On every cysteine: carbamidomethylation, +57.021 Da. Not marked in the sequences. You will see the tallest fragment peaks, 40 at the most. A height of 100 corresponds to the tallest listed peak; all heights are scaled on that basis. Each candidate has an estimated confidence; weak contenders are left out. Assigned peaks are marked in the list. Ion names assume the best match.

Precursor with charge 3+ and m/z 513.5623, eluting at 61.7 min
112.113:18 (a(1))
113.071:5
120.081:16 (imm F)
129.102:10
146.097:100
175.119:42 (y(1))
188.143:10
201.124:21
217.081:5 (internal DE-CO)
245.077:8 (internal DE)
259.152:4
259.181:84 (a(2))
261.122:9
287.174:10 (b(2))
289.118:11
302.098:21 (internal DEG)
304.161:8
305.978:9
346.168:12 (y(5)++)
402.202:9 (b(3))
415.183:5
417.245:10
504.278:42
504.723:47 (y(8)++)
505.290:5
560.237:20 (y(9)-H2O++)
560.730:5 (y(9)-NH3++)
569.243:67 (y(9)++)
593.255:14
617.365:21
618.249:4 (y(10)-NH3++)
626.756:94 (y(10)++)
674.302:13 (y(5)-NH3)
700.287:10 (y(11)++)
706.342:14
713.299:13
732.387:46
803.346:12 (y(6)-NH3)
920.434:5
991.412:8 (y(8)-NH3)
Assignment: (+26.02)-LFDEGMECEARR
Match confidence: probable
Also possible: -
Mods: an acetaldehyde adduct on the N-terminus; Matched intensity: 58%; Bonds covered: 6 of 11; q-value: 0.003; Protein's organism: Clostridioides difficile; Order taken from the database: G5-E7, C8-R11

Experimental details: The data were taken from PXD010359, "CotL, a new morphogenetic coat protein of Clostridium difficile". The sample originates from Clostridioides difficile 630. Recorded for this sample: strain: 630; material: spores; extract: total spore proteins, urea 8 M. The digesting enzyme was trypsin. Data were collected with HCD fragmentation on Q Exactive HF.